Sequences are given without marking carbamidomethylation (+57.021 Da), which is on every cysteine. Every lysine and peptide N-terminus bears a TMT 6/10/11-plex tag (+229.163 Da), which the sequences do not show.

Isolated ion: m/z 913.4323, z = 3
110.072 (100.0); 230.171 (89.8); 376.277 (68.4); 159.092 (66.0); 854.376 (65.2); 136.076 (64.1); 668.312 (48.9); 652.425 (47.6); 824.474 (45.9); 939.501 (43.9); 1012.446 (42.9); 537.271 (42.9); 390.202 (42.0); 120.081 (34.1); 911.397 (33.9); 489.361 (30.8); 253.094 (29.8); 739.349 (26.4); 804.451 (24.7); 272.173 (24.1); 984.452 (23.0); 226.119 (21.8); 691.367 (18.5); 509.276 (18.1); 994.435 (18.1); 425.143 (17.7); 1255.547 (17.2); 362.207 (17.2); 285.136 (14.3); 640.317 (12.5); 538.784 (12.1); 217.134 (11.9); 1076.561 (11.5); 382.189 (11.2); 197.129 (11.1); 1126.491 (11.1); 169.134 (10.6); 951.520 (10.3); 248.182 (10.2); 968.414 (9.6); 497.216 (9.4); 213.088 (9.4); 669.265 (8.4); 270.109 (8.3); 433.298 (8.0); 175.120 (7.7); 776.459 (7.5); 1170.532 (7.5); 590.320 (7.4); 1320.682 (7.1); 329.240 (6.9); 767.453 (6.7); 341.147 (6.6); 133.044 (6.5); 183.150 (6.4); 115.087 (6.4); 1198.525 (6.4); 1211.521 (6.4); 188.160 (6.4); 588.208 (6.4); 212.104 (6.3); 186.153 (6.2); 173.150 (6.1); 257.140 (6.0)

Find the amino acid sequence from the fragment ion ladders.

In neutral form, the 3+ precursor at m/z 913.4323 has a mass of 2737.275 Da.

y series (read from the C-terminus; start 19.018, water plus a proton):
y1 376.277: +357.259 = K(+229.16)
y2 489.361: +113.084 = L/I
y3 652.425: +163.064 = Y
y4 767.453: +115.028 = D
y5 824.474: +57.021 = G
y6 939.501: +115.027 = D
y7 1076.561: +137.060 = H
y9 1320.682: +244.121 = a gap that fits F + P, or L/I + M (order open)
Remainder from the last y ion to MH+: 1417.60 = a gap that this step does not resolve

For the b series, read from the N-terminus and start from a proton (1.007):
b1 390.202: +389.195 = C(+57.02) with the terminal +229.16
b2 537.271: +147.069 = F
b3 668.312: +131.041 = M
b4 739.349: +71.037 = A
b5 854.376: +115.027 = a mass that would fit D
b6 911.397: +57.021 = G
b7 1012.446: +101.049 = T
b8 1198.525: +186.079 = W
b9 1255.547: +57.022 = G

Joining the ladders at b 1255.547 and y 1320.682: 163.06 = Y

Putting the steps together: CFMA<gap 115.027>GTWGY<gap 244.121>HDGDYLK. This is not a full sequence. Read L as L or I.

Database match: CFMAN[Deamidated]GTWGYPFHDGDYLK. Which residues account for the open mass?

N[Deamidated] accounts for the 115.027 gap (calc. 115.027).
PF accounts for the 244.121 gap (calc. 244.121).
Whole peptide: calculated 2737.271 Da, measured 2737.275.

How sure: 0.99
Labelled peaks: imm H at 110.07; cleaved tag at 230.17; y(1) at 376.28; imm W at 159.09; b(5) at 854.38; imm Y at 136.08; b(3) at 668.31; y(3) at 652.43; y(5) at 824.47; y(6) at 939.50; b(7) at 1012.45; b(2) at 537.27; b(1) at 390.20; imm F at 120.08; b(6) at 911.40; y(2) at 489.36; HD internal at 253.09; b(4) at 739.35; a(7) at 984.45; a(2) at 509.28; b(7)-H2O at 994.44; HDGD internal at 425.14; b(9) at 1255.55; a(1) at 362.21; FH internal at 285.14; a(3) at 640.32; y(7)++ at 538.78; y(7) at 1076.56; PFH internal at 382.19; PFHD internal at 497.22; PFHDGD internal at 669.27; a(8) at 1170.53; y(9) at 1320.68; y(4) at 767.45; imm C(cam) at 133.04; b(8) at 1198.53; FH-CO internal at 257.14